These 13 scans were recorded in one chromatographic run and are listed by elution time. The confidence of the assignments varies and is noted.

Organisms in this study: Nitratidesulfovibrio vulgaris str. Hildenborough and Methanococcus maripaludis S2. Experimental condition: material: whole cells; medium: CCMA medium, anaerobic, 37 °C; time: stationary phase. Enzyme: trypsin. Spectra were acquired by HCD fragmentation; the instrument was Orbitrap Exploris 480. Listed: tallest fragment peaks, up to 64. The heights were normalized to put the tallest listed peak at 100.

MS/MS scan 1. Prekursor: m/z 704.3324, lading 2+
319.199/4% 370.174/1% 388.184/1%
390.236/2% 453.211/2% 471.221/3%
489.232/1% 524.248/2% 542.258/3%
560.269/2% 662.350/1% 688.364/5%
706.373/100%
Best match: unassigned

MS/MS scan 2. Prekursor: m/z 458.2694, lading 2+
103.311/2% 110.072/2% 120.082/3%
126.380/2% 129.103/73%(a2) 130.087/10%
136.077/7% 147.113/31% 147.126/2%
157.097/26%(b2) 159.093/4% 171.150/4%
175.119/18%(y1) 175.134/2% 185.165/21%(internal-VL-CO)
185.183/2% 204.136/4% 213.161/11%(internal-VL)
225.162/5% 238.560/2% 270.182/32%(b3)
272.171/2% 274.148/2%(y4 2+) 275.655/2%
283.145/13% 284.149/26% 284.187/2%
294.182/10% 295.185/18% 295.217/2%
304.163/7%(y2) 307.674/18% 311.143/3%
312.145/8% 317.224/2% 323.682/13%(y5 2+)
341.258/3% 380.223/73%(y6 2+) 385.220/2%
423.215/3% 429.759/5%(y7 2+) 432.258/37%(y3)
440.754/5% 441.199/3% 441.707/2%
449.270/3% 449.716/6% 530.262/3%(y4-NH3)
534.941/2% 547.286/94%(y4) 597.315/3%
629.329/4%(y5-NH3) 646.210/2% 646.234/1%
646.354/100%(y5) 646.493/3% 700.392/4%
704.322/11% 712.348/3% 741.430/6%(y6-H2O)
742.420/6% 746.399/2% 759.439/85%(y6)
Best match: GVLVDKER
Match probability: 98%
Next best: none

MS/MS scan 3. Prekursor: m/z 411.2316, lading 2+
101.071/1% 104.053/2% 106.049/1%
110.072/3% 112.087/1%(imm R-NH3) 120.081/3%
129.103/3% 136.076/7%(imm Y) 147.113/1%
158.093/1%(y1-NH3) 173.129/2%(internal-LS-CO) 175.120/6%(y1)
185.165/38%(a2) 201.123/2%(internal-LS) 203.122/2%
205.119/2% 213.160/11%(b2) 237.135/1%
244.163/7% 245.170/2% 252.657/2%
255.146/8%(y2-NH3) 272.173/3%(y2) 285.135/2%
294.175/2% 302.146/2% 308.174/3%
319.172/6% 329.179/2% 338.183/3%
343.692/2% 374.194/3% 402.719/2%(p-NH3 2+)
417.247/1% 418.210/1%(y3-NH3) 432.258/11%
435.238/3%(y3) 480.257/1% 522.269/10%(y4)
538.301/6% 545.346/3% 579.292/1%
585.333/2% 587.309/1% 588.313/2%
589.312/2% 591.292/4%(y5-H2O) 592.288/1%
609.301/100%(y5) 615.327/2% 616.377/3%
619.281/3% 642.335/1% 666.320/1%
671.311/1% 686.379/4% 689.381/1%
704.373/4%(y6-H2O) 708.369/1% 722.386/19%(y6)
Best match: VLSSYPR
Match probability: 98%
Next best: none
From protein: Tetratricopeptide repeat protein (DVU_1843, Q72AZ7) | Taxon: Nitratidesulfovibrio vulgaris
Likely also present: VHHLQAIISGR [z=3] - b2 237.135, y3 319.172, b3 374.194, y4 432.258, y5 545.346, y6 616.377, b6 686.379

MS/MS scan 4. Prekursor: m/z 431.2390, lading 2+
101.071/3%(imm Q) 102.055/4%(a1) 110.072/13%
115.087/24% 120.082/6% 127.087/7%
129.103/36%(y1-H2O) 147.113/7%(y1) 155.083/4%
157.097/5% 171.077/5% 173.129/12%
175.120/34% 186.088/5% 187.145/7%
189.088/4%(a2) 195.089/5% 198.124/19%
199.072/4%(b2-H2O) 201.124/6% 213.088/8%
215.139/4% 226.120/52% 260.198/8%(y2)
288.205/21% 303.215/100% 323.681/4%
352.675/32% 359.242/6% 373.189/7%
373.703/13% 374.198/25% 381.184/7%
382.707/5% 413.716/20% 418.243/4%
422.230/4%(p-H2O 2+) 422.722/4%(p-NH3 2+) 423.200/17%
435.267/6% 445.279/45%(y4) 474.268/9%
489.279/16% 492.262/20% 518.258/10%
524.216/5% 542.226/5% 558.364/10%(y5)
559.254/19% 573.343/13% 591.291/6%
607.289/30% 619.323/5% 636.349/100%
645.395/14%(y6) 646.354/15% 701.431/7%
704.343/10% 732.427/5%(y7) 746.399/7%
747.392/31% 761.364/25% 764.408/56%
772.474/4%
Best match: ESSLGQLK
Match probability: 90%
Next best: none
From protein: Methyl-accepting chemotaxis protein (DVU_1857, Q72AY3) | Taxon: Nitratidesulfovibrio vulgaris
Likely also present: HGIDPAKVDAIR [z=3] - y1 175.120, b2 195.089, y2 288.205, y3 359.242, b4 423.200, y4 474.268, b6 591.291, y6 701.431, y7 772.474

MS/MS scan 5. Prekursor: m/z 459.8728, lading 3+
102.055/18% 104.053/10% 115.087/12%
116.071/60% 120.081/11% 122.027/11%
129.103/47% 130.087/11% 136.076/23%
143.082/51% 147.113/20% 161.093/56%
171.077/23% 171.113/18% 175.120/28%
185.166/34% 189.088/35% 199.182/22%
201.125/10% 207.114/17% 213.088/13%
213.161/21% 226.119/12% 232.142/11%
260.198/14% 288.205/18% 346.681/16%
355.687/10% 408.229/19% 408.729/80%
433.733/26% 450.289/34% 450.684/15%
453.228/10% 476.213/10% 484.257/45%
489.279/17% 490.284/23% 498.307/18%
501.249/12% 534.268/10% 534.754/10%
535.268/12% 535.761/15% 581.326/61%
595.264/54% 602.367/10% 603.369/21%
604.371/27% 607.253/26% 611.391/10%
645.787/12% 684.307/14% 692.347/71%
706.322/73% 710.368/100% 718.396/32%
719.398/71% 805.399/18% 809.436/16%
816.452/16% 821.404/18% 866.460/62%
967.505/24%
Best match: unidentified

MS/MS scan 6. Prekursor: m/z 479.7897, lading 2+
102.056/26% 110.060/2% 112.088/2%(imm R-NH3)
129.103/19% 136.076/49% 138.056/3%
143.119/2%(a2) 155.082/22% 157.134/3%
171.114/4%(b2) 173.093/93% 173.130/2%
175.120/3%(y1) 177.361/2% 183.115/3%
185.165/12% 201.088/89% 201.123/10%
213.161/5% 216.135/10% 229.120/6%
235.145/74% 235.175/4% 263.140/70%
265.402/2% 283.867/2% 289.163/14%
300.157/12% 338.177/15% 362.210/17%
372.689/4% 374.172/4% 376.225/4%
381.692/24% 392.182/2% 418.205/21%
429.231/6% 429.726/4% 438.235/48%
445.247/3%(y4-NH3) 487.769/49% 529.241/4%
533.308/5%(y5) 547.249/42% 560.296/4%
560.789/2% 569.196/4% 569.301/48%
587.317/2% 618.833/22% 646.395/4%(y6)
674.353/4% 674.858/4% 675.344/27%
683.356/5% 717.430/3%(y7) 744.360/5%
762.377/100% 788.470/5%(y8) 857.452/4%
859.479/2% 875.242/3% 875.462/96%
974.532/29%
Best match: VAAALASVTR
Match probability: 55%
Next best: none
Likely also present: AEVYVLSKEEGGR [z=3] - b2 201.088, y3 289.163, b3 300.157, y4 418.205, y5 547.249, y6 675.344, y7 762.377, y8 875.462, y9 974.532

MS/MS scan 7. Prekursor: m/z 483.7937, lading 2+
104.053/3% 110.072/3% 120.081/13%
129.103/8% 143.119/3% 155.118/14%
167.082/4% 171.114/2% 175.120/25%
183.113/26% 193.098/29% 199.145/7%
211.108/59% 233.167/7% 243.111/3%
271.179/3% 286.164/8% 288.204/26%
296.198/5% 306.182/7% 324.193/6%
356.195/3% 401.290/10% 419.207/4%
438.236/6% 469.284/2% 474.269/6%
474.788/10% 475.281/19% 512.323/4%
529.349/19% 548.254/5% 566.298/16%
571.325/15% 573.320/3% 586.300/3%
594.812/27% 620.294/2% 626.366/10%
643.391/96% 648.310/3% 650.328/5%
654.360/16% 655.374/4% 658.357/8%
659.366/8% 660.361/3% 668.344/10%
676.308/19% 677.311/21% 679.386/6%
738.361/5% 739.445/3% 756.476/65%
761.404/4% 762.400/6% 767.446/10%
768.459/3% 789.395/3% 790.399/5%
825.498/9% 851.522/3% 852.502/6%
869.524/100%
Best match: unidentified

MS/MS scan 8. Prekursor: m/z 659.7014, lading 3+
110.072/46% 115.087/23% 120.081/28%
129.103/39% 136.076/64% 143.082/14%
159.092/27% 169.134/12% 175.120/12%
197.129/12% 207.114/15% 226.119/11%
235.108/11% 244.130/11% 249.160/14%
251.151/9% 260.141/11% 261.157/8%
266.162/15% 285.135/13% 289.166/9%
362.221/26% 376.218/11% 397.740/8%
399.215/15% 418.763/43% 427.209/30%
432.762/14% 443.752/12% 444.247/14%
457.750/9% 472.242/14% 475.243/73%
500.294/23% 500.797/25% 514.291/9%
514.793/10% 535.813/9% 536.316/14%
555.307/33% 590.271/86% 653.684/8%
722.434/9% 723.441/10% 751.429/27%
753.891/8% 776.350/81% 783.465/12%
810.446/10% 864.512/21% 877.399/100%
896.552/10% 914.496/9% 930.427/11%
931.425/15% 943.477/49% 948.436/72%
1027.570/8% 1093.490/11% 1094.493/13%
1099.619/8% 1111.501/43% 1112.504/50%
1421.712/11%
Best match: unassigned
Part of the spectrum fits: AAFHKPVIYATWDWNR [z=3] - b2 143.082, y1 175.120, b4 427.209, y3 475.243, b5 555.307, y4 590.271, b7 751.429, y5 776.350, b8 864.512, y6 877.399, y7 948.436, b9 1027.570, y8 1111.501

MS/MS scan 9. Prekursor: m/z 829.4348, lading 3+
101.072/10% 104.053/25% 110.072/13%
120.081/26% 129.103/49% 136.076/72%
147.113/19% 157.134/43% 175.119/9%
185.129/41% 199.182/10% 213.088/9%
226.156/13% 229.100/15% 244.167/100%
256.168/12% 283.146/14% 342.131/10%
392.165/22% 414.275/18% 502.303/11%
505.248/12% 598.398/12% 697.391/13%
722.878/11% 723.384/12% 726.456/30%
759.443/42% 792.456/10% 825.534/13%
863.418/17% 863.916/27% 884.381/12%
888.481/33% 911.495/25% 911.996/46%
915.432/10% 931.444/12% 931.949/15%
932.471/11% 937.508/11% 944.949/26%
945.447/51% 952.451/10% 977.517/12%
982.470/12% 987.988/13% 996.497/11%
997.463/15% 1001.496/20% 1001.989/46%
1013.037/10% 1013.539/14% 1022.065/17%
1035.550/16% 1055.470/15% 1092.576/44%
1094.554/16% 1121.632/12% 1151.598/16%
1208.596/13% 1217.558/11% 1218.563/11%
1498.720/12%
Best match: unknown

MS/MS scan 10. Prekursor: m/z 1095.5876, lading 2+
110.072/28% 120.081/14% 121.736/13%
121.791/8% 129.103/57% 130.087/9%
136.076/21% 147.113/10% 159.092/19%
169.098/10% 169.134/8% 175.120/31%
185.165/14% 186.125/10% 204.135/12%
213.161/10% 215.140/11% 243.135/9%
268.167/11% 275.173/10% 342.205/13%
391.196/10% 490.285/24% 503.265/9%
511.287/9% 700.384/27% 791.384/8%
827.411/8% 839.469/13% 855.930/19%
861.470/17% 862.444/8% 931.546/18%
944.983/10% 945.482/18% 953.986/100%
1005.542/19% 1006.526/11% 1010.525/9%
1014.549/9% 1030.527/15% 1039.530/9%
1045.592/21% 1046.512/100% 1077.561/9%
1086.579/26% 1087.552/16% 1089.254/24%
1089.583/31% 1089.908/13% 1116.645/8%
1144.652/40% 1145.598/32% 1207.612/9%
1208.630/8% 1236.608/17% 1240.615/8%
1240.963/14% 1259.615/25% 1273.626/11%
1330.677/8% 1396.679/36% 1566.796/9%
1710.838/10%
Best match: none found

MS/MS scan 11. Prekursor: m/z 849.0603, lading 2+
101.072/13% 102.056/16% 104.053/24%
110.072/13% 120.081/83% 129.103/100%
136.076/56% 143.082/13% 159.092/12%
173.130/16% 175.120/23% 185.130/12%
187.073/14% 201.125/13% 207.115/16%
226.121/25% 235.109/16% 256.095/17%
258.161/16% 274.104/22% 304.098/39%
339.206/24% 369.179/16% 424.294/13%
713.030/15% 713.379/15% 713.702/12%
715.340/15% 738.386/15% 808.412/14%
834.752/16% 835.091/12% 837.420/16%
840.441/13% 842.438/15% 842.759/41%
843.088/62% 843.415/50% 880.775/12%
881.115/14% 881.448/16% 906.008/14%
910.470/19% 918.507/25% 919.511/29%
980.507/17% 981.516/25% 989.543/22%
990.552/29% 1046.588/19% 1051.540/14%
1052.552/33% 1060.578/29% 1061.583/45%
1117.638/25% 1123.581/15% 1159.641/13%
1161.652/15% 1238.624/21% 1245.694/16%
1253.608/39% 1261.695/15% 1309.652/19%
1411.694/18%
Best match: no reliable match

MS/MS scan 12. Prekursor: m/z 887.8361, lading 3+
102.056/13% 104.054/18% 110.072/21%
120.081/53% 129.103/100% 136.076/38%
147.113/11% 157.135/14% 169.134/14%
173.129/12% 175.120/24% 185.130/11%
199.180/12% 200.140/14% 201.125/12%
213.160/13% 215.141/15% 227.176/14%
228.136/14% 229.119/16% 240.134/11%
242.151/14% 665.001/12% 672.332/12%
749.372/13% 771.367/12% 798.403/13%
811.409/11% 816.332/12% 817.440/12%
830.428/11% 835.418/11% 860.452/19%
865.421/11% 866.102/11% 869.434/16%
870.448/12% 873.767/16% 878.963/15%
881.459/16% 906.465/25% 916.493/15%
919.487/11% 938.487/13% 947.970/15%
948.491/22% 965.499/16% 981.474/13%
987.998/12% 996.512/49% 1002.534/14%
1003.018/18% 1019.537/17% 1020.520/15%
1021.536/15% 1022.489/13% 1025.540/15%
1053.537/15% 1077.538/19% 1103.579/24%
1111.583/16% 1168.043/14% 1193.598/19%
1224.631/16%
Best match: no confident match

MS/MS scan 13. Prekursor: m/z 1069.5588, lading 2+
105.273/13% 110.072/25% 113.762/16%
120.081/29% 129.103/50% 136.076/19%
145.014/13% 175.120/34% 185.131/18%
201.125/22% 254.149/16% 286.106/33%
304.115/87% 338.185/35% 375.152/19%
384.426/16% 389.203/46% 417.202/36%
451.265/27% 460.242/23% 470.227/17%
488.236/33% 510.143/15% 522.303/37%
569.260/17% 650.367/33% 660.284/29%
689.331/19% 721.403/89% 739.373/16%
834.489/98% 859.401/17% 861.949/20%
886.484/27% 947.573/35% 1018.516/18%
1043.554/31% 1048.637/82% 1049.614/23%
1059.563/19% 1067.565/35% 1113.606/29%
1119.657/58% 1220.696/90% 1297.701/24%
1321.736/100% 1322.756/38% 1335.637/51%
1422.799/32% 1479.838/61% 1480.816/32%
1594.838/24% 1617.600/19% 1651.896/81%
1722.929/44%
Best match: unassigned